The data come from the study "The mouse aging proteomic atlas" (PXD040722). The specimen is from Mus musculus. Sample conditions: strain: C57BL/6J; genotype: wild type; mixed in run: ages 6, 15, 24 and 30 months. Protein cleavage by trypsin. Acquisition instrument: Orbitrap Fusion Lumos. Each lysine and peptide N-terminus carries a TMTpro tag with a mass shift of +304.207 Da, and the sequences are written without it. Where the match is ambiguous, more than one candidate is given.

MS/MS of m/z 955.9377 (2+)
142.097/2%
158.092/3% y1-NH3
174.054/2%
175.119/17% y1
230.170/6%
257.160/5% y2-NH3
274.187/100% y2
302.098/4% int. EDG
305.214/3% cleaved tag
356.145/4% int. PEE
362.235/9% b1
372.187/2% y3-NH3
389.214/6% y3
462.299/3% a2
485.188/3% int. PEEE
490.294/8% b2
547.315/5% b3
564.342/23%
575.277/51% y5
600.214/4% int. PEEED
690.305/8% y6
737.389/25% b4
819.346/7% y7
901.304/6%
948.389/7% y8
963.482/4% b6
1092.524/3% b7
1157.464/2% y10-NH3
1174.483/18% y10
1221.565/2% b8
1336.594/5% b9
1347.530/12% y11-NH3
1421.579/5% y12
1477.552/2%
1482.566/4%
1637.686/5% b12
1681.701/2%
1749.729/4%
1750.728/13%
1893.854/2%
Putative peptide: GQGW[Trp->Kynurenin]PEEEDGEDVR 90%
Elemental formula: C73[13C]7H120N20[15N]2O32 | Calculated mass: 1909.8615 Da | Error: -0.3 ppm | Bonds covered: 11 of 13 | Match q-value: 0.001 | Source protein: Myosin light chain kinase, smooth muscle (Mylk, Q6PDN3) | Position in protein: 845-858